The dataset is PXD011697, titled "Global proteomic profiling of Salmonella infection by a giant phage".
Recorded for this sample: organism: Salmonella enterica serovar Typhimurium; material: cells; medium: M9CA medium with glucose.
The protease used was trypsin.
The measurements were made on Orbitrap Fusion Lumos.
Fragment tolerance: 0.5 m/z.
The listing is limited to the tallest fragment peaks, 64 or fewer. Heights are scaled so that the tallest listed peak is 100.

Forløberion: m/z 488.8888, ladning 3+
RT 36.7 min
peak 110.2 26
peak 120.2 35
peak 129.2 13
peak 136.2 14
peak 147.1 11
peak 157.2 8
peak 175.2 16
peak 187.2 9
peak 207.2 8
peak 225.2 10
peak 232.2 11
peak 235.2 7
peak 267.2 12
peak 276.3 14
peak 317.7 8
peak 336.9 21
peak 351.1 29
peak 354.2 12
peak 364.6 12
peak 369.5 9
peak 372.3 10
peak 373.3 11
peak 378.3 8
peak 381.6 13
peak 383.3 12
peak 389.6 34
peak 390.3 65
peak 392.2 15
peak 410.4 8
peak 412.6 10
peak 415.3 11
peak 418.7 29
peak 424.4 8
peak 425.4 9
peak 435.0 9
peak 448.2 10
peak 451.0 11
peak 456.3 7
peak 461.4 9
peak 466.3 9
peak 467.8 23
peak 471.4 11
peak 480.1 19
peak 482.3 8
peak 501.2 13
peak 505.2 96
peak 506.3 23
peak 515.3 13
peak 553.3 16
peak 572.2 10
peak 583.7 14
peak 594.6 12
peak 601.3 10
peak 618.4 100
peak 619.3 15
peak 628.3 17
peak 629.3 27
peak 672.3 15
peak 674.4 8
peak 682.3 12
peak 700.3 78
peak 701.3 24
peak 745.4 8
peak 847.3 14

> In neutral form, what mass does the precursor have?
It is 1463.645 Da, since (m/z − 1.00728) × 3 gives that value.

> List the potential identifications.
FSHEAGAM(+15.99)LDNTR
Chance of being right: 0.99

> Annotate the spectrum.
y1 (175.2), y2 (276.3), y3 (390.3), y4 (505.2), y5 (618.4), y6^2 (383.3), y7^2 (418.7), b2 (235.2), b4 (501.2), b5 (572.2), b6 (629.3), b7 (700.3), b8 (847.3), b8^2 (424.4), y1-H2O (157.2), y3-NH3 (373.3), b3-H2O (354.2), b7-H2O (682.3), b8-H2O^2 (415.3), H immonium (110.2), F immonium (120.2), y4 iso1 (506.3), y5 iso1 (619.3), b7 iso1 (701.3)

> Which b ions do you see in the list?
b2, b4, b5, b6, b7 and b8.